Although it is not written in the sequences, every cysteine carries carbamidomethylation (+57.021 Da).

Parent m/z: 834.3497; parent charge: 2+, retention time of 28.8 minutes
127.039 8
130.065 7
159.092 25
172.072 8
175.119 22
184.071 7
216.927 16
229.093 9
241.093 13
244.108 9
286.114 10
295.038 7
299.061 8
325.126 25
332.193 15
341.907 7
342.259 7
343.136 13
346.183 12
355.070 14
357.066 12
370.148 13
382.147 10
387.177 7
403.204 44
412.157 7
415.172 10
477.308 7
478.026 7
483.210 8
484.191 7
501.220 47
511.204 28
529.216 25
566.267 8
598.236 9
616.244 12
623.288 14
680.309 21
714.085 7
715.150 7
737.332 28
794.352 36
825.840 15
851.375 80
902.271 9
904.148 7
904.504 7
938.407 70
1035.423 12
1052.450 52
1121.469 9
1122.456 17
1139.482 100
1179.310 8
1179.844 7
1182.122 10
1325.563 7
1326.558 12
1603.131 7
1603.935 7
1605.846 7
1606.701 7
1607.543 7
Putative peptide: GGGGGGWSNSGGGGGYGGNR (near certain, 99%)
Modifications: none
Molecular formula: C66H94N26O26
Calculated mass: 1666.6833 Da
Mass error: +1.0 ppm
Bonds covered: 16 of 19
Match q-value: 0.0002
Order not shown by the fragments: G18-N19
Peak labels:
159.09 imm. W
172.07 b3
175.12 y1
229.09 b4
244.11 int(GW)
286.11 b5
325.13 b6-H2O
343.14 b6
346.18 y3
403.20 y4
501.22 a7
511.20 b7-H2O
529.22 b7
566.27 y5
598.24 b8-H2O
616.24 b8
623.29 y6
680.31 y7
737.33 y8
794.35 y9
825.84 prec-NH3++
851.38 y10
938.41 y11
1035.42 y12-NH3
1052.45 y12
1121.47 y13-H2O
1122.46 y13-NH3
1139.48 y13
1325.56 y14

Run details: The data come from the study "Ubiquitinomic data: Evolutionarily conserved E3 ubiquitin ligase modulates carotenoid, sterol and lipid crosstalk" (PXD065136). Sample: Phaffia rhodozyma. Conditions of this sample: strain: CBS 6938; material: cells; time: 12 h culture; extract: K-ε-GG ubiquitin remnant peptide enrichment. For digestion, trypsin was used. The measurements used Q Exactive HF-X as the mass spectrometer and HCD for fragmentation.